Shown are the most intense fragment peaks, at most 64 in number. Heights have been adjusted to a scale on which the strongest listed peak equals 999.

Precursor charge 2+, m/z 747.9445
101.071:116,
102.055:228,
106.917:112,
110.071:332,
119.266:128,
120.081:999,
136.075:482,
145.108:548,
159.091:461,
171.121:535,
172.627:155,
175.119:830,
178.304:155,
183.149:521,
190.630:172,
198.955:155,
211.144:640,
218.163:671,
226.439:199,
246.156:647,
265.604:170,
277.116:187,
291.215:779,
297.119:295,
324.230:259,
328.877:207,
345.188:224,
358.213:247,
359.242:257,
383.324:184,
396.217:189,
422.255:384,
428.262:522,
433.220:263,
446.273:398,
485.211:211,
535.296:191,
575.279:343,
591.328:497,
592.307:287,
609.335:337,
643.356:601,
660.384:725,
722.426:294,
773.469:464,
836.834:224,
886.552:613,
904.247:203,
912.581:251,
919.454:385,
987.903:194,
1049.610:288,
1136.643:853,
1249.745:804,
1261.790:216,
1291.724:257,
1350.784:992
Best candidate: (+144.10)-TLSYLLPLFQR [near certain, 99%]
Elemental formula: C69[13C]3H115N16[15N]O17
Precursor error: +1.1 ppm
Explained intensity: 59%
Backbone bonds with an ion: 7 of 10
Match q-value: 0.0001
From protein: Probable ATP-dependent RNA helicase DDX28 (Ddx28, Q9CWT6)
Protein's organism: Mus musculus
Neutral mass: 1493.874 Da
Order not fixed by the main ion series: P7-Q10
Annotated peaks: imm(Q) at 101.071 | imm(F) at 120.081 | imm(Y) at 136.075 | tag ion at 145.108 | y1+ at 175.119 | int. LP-CO at 183.149 | int. LP at 211.144 | a1+ at 218.163 | b1+ at 246.156 | int. LLP at 324.230 | int. PLF at 358.213 | b2+ at 359.242 | b3-H2O+ at 428.262 | y3-NH3+ at 433.220 | b3+ at 446.273 | b4-H2O+ at 591.328 | b4+ at 609.335 | y5-NH3+ at 643.356 | y5+ at 660.384 | b5+ at 722.426 | y6+ at 773.469 | y7+ at 886.552 | y8+ at 1049.610 | y9+ at 1136.643 | y10+ at 1249.745

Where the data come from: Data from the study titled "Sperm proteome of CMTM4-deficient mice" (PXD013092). Source organism: Mus musculus. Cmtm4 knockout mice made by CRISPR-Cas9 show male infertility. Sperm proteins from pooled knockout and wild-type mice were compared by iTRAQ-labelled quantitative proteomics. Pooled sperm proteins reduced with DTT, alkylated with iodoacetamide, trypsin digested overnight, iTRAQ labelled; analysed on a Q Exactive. Conditions of this sample: material: sperm; itraq mix: Cmtm4 knockout and wild type. For digestion, trypsin was used. Spectra from Q Exactive.